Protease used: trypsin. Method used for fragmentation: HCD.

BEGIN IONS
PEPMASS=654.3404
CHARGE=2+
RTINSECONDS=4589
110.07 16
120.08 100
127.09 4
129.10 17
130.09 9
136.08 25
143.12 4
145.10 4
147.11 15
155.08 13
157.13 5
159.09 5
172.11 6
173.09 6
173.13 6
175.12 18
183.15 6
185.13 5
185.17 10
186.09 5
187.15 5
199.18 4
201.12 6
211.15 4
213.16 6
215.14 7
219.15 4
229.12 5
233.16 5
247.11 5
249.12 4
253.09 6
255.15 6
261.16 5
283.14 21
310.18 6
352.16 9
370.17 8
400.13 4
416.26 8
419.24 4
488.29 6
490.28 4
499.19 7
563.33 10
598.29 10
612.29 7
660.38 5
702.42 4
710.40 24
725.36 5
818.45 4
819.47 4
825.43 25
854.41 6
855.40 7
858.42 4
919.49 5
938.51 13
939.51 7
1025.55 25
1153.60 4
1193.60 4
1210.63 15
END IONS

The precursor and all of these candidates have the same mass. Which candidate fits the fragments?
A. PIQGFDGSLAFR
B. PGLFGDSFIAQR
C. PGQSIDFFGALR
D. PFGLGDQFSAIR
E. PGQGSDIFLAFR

PGQSIDFFGALR, choice C.

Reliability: 0.99
Peak annotations: 120.08 = imm. F | 127.09 = a2 | 155.08 = b2 | 157.13 = internal AL-CO | 173.13 = internal SI-CO | 175.12 = y1 | 185.13 = internal AL | 186.09 = internal GQ | 201.12 = internal SI | 229.12 = internal ID | 255.15 = a3 | 283.14 = b3 | 352.16 = b4-H2O | 370.17 = b4 | 416.26 = y4 | 563.33 = y5 | 598.29 = b6 | 710.40 = y6 | 825.43 = y7 | 938.51 = y8 | 1025.55 = y9 | 1153.60 = y10 | 1193.60 = y11-NH3 | 1210.63 = y11